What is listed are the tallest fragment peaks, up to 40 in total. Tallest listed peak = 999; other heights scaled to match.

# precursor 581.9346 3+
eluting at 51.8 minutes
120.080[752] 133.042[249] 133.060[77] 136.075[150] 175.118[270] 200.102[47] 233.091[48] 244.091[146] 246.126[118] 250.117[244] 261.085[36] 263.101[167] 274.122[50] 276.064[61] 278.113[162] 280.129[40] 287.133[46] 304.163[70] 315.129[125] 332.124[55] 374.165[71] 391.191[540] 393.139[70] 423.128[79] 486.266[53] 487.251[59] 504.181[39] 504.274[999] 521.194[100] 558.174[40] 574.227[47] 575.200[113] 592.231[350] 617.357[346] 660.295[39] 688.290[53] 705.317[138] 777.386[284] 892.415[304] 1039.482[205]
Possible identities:
  NYDQAIFDC(cam)ILSER 0.99
Mods: carbamidomethylation on C9
Calculated mass: 1742.7934 Da
Precursor mass error: -6.5 ppm
Share of listed intensity explained: 95%
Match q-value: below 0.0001
Residues the ladder does not order: N1-Y2
Explained peaks: F immonium = 120.080, C(cam) immonium = 133.042, Y immonium = 136.075, y1 = 175.118, internal QA = 200.102, internal DQ = 244.091, internal C(cam)I-CO = 246.126, a2 = 250.117, b2-NH3 = 261.085, internal FD = 263.101, internal C(cam)I = 274.122, internal DC(cam) = 276.064, b2 = 278.113, y2-NH3 = 287.133, y2 = 304.163, internal DQA = 315.129, y3-NH3 = 374.165, y3 = 391.191, b3 = 393.139, internal FDC(cam) = 423.128, y4-H2O = 486.266, y4-NH3 = 487.251, y4 = 504.274, b4 = 521.194, b5-H2O = 574.227, b5-NH3 = 575.200, b5 = 592.231, y5 = 617.357, b6-NH3 = 688.290, b6 = 705.317, y6 = 777.386, y7 = 892.415, y8 = 1039.482

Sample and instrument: The peptides result from digestion with trypsin. MS instrument: Orbitrap Exploris 480 | fragmentation: HCD.